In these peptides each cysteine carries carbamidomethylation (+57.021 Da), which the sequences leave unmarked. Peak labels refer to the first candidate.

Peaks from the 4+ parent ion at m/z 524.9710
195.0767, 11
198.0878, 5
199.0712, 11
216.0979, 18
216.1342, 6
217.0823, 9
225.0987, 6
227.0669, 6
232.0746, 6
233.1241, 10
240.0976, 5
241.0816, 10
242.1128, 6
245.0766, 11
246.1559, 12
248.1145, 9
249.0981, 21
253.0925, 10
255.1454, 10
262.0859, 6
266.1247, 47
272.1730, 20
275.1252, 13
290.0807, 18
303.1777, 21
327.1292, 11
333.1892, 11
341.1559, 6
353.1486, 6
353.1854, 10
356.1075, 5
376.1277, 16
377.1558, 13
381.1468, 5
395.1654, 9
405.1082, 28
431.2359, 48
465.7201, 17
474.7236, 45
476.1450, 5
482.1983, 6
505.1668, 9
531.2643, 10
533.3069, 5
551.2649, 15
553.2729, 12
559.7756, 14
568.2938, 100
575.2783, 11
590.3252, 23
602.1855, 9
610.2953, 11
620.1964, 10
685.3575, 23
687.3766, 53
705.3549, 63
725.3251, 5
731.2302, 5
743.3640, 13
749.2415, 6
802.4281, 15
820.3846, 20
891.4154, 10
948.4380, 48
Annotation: y2 = 303.18, y3 = 431.24, y4 = 568.29, y5 = 705.35, y6 = 820.38, y7 = 891.42, y8 = 948.44, y8^2 = 474.72, y9^2 = 531.26, y10^2 = 559.78, y11^2 = 610.30, b3 = 216.10, b4 = 376.13, b5 = 505.17, b6 = 620.20, b7 = 749.24, y4-NH3 = 551.26, y8-H2O^2 = 465.72, b3-H2O = 198.09, b6-H2O = 602.19, b7-H2O = 731.23, int ED-CO = 217.08, int DH-CO = 225.10, int ED-H2O = 227.07, int AC = 232.07, int ED = 245.08, int DH = 253.09, int CE-CO = 262.09, int HQ = 266.12, int HH = 275.13, int CE = 290.08, int CED = 405.11, int ACED = 476.15
Putative peptide: SGACEDEETGIGADHHQQR, 99%
Modifications: only the fixed ones | Molecular formula: C81H125N29O35S | Theoretical neutral mass: 2095.8614 Da | Matched intensity: 64% | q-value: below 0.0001 | Observed mass: 2095.855 Da | Order taken from the database: S1-A3, Q18-R19

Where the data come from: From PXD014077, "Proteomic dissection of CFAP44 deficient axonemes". The specimen is from Leishmania mexicana MHOM/GT/2001/U1103. Sample conditions: strain: MHOM/GT/2001/U1103 Cas9 T7; material: flagellar skeletons (axonemes) of promastigotes; genotype: parental (Cas9 T7); extract: detergent- and salt-insoluble flagellar skeleton fraction. Digestion of the proteins employed trypsin. Which instrument and fragmentation? Q Exactive and HCD.